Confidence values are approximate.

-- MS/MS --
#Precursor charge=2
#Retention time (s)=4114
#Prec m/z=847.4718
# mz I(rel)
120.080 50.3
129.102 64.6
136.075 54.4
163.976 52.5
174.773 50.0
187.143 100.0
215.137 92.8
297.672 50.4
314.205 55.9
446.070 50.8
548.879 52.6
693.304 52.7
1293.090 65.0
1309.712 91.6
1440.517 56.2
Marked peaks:
- y13, 1309.712
- b2 +TI, 215.137
- b3 +V, 314.205
- y1-H2O, 129.102
- a2, 187.143
- immonium F, 120.080
Candidates, best first:
* TIVATGISSGLGFETIK, tentative
Precursor neutral mass: 1692.929 Da

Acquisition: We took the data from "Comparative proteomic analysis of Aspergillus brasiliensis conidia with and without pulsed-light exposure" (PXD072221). The sample analysed here came from Aspergillus brasiliensis CBS 101740. The digestion used trypsin. Instrument = Q Exactive HF.